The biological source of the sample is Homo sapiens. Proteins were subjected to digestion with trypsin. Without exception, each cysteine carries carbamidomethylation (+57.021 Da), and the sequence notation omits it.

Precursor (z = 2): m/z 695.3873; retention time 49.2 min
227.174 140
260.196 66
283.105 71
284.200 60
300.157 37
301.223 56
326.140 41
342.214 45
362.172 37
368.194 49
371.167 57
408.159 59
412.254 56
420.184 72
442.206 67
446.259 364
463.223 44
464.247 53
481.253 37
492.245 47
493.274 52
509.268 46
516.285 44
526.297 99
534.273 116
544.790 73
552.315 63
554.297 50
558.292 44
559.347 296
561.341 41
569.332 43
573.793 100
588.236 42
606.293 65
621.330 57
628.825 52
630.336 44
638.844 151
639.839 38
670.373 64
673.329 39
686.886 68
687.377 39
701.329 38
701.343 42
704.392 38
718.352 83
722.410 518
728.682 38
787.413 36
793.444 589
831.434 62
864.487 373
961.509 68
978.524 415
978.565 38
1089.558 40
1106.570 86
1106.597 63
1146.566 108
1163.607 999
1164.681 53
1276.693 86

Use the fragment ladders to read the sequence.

The precursor's neutral mass is 1388.760 Da, given m/z 695.3873 and charge 2+.

The y ions, taken from the C-terminus, build up from water plus a proton (19.018):
y2 260.196: +241.178 = possibly K + L/I
y? 446.259: +186.063 = possibly W, or A + D, or E + G
y? 559.347: +113.088 = L/I
y? 722.410: +163.063 = Y
y? 793.444: +71.034 = A
y? 864.487: +71.043 = A
y? 978.524: +114.037 = N
y? 1106.597: +128.073 = Q
y? 1163.607: +57.010 = G
y? 1276.693: +113.086 = L/I
From the final y ion to the full peptide (MH+): 113.07 = L/I

b ladder, read from the N-terminal end, beginning with a proton (1.007):
b2 227.174: +226.167 = tentatively L/I + L/I
b3 284.200: +57.026 = G
b4 412.254: +128.054 = Q
b5 526.297: +114.043 = N
b? 831.434: +305.137 = a gap (residues unknown)

What the steps support is LLGQNAAYL[186.063][241.178]; they leave the rest open. Each L may be isoleucine.

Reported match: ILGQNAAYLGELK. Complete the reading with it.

186.063 Da is GE, whose residues add up to 186.064.
241.178 Da is LK, whose residues add up to 241.179.
Whole peptide: calculated 1388.766 Da, measured 1388.760.

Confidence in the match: 99%
Matched peaks:
mz,ion
1163.607,y11+
793.444,y7+
722.410,y6+
978.524,y9+
864.487,y8+
446.259,y4+
559.347,y5+
638.844,y12++
227.174,b2+
1146.566,y11-NH3+
573.793,y11-NH3++
526.297,b5+
1276.693,y12+
544.790,y10-H2O++
420.184,internal-NAAY
686.886,precursor-NH3++
961.509,y9-NH3+
260.196,y2+
1106.597,y10+
831.434,b8+
284.200,b3+
371.167,internal-GQNA
412.254,b4+
509.268,b5-NH3+
630.336,y12-NH3++
1089.558,y10-NH3+
704.392,y6-H2O+
481.253,y9-NH3++
300.157,internal-LGE